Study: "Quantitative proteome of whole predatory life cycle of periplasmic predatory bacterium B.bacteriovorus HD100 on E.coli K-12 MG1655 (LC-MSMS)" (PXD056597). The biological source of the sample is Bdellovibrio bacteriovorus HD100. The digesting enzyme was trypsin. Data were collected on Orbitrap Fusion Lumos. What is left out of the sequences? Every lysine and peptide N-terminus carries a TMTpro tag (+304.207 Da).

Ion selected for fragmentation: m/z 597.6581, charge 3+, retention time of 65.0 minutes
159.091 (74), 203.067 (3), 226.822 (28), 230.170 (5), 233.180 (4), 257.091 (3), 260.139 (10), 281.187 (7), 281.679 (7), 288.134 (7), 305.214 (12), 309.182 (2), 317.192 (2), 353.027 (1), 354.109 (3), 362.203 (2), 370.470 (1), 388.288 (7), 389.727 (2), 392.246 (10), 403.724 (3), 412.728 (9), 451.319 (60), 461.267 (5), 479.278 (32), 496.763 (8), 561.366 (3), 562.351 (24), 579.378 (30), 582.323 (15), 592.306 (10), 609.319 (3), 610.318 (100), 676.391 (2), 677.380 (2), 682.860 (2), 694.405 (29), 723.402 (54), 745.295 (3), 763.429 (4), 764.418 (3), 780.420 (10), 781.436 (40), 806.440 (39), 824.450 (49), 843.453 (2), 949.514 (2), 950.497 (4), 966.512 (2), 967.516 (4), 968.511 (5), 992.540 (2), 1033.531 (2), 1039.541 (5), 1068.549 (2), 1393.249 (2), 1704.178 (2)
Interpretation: SSMITWSDQK - secure
Modifications: only the fixed ones; Monoisotopic mass: 1789.9530 Da; Species: Bdellovibrio bacteriovorus; Observed mass: 1789.952 Da
Explained peaks: Imm-W 159.091, SD internal 203.067, TW-CO internal 260.139, y2-NH3++ 281.679, TW internal 288.134, cleaved tag 305.214, b1 392.246, y1 451.319, b2-H2O 461.267, b2 479.278, y2-H2O 561.366, y2-NH3 562.351, y2 579.378, a3 582.323, b3-H2O 592.306, b3 610.318, y3-H2O 676.391, y3-NH3 677.380, y3 694.405, b4 723.402, y4-H2O 763.429, y4 781.436, b5-H2O 806.440, b5 824.450, y5-H2O 949.514, y5-NH3 950.497, y5 967.516, y5 13C 968.511